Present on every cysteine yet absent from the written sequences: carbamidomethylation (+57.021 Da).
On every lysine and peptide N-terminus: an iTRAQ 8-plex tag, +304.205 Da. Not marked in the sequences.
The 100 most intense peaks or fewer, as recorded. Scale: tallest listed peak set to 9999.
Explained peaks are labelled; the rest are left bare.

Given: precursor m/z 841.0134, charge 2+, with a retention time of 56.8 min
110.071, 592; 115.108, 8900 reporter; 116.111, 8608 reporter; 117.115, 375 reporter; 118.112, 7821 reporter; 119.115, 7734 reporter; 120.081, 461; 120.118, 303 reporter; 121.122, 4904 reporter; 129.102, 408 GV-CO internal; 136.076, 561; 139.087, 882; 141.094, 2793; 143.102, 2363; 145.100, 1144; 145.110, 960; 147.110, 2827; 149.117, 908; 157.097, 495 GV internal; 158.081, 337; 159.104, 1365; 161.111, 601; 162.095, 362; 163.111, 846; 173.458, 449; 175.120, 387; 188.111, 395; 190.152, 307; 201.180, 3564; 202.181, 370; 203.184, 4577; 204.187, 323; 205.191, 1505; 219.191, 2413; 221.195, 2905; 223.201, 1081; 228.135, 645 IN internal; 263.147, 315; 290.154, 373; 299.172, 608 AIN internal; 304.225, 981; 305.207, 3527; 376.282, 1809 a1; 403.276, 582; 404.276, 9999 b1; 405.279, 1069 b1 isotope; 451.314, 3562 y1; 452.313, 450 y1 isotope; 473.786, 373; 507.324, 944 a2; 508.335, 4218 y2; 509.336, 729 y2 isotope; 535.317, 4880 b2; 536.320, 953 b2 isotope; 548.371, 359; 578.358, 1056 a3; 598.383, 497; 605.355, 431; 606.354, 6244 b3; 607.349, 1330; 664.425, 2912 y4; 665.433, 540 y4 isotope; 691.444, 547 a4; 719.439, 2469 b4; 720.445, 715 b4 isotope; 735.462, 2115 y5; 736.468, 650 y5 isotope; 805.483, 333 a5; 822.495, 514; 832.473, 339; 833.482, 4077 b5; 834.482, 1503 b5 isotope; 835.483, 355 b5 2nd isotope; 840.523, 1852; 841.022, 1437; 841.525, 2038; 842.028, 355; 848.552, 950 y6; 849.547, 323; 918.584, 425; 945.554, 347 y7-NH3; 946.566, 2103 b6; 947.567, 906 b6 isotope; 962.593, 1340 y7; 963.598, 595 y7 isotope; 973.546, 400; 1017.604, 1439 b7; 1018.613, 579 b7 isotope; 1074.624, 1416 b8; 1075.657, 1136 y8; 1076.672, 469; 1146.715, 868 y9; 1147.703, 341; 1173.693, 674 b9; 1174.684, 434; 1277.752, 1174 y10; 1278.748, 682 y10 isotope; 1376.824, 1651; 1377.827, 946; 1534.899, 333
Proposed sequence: VMAINLAGVGK (99%)
Modified residues: only the fixed ones; Formula: C61[13C]14H133N19[15N]2O19S; Calculated mass: 1680.0218 Da; Precursor error: -5.7 ppm; Share of listed intensity explained: 66%; Bond coverage: 10 of 10; Measured neutral mass: 1680.012 Da; Stretches of unproven order: none

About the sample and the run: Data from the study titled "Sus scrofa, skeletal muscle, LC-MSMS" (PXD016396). The biological material was derived from Sus scrofa domesticus. Sample conditions: run type: fraction series; strain: Duroc x Landrace x Large White crossbred; material: longissimus dorsi skeletal muscle; multiplexed diets: control (1.31% lysine), lysine deficiency (0.83% lysine), lysine rescue, pooled reference; fraction: 12. The sample was digested using trypsin. Instrument: Orbitrap Fusion; fragmentation: HCD.